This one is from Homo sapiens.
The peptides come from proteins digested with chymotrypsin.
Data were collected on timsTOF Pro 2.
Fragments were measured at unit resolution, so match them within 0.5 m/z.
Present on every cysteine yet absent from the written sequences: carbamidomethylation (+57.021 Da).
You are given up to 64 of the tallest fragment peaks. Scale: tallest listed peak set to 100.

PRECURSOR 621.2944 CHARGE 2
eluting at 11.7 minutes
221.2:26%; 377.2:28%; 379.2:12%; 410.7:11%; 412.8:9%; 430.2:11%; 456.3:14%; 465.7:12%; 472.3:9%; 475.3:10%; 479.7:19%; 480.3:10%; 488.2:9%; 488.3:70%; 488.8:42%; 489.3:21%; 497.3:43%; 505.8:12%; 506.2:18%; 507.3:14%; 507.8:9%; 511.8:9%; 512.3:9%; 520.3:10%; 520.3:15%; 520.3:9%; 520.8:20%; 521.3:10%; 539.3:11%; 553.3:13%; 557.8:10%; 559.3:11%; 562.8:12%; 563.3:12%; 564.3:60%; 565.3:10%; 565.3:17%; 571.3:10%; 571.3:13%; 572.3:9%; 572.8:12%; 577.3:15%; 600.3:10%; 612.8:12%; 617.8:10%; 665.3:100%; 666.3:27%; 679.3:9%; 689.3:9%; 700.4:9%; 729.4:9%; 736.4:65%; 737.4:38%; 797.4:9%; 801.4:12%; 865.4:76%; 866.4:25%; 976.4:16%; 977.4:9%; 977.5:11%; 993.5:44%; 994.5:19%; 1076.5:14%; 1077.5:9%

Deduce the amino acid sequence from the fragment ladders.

Charge 2+ and m/z 621.2944 put the neutral mass of the precursor at 1240.574 Da.

y series, reading in from the C-terminus, initial value water plus a proton (19.018):
y? 379.2: +360.2 = unidentified residues
y? 507.3: +128.1 = K/Q
y? 564.3: +57.0 = G
y? 665.3: +101.0 = T
y? 736.4: +71.1 = A
y? 865.4: +129.0 = E
y? 993.5: +128.1 = K/Q
Intact peptide (MH+) less the final y ion: 248.1 = a gap that may be F + T, or M(+15.99) + T (this step gives no order)

Series: b; read from: N-terminus; start: a proton (1.007):
b? 377.2: +376.2 = unidentified residues
b? 506.2: +129.0 = E
b? 577.3: +71.1 = A
b? 1076.5: +499.2 = unidentified residues
From: last b ion; to: whole peptide (MH+ - H2O); difference: 147.1 = a mass that would fit F, or M(+15.99)

Joining the ladders at b 1076.5 and y 379.2: 213.1 = a gap that may be G + R, or N + V (this step gives no order)

So far the sequence reads <gap 248.1>(K/Q)EATG(K/Q)<gap 213.1><gap 147.1>, with masses in place of the unread parts.

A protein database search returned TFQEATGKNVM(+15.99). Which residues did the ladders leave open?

- TF: calculated 248.116, observed 248.1
- NV: calculated 213.111, observed 213.1
- M(+15.99): calculated 147.035, observed 147.1
Whole peptide: calculated 1240.576 Da, measured 1240.574.

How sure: very strong, 99%
Fragment ions: a2 221.2; b3 377.2; y3 379.2; b4-H2O 488.3; y9^2 497.3; b4 506.2; y4 507.3; b5-H2O 559.3; y5 564.3; y5 isotope 565.3; b5 577.3; y6 665.3; y6 isotope 666.3; y7 736.4; y7 isotope 737.4; y8 865.4; y8 isotope 866.4; y9-NH3 976.4; y9 993.5; y9 isotope 994.5; b10 1076.5; b10 isotope 1077.5